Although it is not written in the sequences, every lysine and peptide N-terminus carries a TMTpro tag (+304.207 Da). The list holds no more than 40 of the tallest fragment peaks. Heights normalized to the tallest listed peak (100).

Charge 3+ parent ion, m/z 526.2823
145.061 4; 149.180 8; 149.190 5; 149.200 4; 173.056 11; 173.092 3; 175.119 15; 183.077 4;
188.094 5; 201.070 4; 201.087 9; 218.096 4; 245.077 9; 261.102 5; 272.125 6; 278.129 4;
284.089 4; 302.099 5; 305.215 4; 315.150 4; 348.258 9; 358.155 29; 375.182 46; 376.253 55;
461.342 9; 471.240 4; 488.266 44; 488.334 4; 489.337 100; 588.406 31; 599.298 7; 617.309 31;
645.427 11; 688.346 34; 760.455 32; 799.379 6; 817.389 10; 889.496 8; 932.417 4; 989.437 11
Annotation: internal GD-CO 145.061, internal GD 173.056, internal EA-CO 173.092, y1+ 175.119, internal EA-H2O 183.077, y3++ 188.094, internal PC 201.070, internal EA 201.087, internal DE 245.077, y2-NH3+ 261.102, internal VGD 272.125, y2+ 278.129, internal GDE-H2O 284.089, internal GDE 302.099, cleaved tag 305.215, a1+ 348.258, y3-NH3+ 358.155, y3+ 375.182, b1+ 376.253, a2+ 461.342, y4-NH3+ 471.240, y4+ 488.266, b2+ 489.337, b3+ 588.406, y5-H2O+ 599.298, y5+ 617.309, b4+ 645.427, y6+ 688.346, b5+ 760.455, y7-H2O+ 799.379, y7+ 817.389, b6+ 889.496, y8+ 932.417, y9+ 989.437
Likeliest peptide: ALVGDEAELPCR
Confidence in the match: firm, 99%
PTMs: only the fixed ones
Formula: C61[13C]7H114N16[15N]2O22S
Mass error: -0.0 ppm
Cleavages seen: 11 of 11
Organism: Mus musculus
Measured neutral mass: 1575.825 Da

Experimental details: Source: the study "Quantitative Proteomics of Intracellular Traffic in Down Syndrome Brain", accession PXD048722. The analysed material came from Mus musculus. The study asks whether chronic fluoxetine treatment in young adulthood changes the synaptic proteome of the cerebral cortex in the Ts65Dn Down syndrome mouse model compared with euploid littermates. Male trisomic and euploid mice received fluoxetine or water from 28 to 88 days of age (4 per group), and synaptic fractions were compared by multiplexed quantitative proteomics. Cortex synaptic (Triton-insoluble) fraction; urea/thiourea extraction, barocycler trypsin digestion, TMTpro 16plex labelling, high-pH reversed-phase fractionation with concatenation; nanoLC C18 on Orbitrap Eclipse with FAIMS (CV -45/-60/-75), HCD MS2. The sample: strain: Ts65Dn x B6C3F1 offspring; material: cerebral cortex synaptic fraction; extract: Triton-insoluble synaptic fraction. The digesting enzyme was trypsin.